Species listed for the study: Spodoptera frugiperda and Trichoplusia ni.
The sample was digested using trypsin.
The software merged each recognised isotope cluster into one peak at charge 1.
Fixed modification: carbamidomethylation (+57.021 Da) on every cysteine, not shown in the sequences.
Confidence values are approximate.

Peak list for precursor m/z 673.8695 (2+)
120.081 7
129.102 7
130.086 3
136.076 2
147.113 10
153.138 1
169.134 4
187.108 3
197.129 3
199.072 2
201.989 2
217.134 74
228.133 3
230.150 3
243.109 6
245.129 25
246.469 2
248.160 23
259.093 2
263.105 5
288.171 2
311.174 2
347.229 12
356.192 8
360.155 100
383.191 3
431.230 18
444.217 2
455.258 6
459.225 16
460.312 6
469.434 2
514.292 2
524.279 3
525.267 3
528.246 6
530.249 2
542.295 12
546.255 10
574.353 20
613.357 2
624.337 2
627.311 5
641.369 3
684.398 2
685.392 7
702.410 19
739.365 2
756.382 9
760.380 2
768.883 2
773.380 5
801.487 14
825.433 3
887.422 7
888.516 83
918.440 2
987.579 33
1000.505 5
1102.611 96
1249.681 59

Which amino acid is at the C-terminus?
The residue is lysine (K).

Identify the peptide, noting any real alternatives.
PFDVSVQNLVTK
Confidence in the match: very high

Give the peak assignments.
360.155 b3, 1102.611 y10, 888.516 y8, 217.134 a2, 1249.681 y11, 987.579 y9, 245.129 b2, 248.160 y2, 574.353 y5, 702.410 y6, 431.230 a4, 459.225 b4, 801.487 y7, 347.229 y3, 147.113 y1, 546.255 b5, 356.192 QNL internal, 120.081 F immonium, 129.102 y1-H2O, 887.422 b8, 685.392 y6-NH3, 455.258 VQNL internal, 460.312 y4, 528.246 b5-H2O, 243.109 QN internal, 1000.505 b9, 627.311 b6-H2O, 773.380 b7, 263.105 FD internal, 187.108 VS internal, 228.133 VQ internal, 230.150 y2-H2O, 130.086 y1-NH3, 684.398 y6-H2O